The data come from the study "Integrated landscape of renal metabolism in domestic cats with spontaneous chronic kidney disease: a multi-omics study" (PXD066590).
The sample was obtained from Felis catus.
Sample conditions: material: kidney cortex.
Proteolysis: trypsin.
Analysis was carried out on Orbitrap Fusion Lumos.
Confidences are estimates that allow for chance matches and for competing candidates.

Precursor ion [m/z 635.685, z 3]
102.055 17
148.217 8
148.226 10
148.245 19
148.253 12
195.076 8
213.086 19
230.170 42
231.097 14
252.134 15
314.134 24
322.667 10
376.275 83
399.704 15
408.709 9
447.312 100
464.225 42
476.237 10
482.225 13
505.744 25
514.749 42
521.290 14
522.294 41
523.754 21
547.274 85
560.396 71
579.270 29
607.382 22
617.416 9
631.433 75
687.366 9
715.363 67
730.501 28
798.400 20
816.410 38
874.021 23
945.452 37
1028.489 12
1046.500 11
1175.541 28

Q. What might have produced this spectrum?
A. (+229.16)-DMAPATETEVALAK(+229.16)
Confidence in the match: almost certain

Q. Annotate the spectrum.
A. 102.055 -> immonium E, 213.086 -> internal TE-H2O, 230.170 -> intact tag, 231.097 -> internal TE, 376.275 -> y1, 447.312 -> y2, 476.237 -> b2, 547.274 -> b3, 560.396 -> y3, 631.433 -> y4, 687.366 -> a5, 715.363 -> b5, 730.501 -> y5, 798.400 -> b6-H2O, 816.410 -> b6, 945.452 -> b7, 1028.489 -> b8-H2O, 1046.500 -> b8, 1175.541 -> b9

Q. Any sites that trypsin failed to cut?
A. Zero.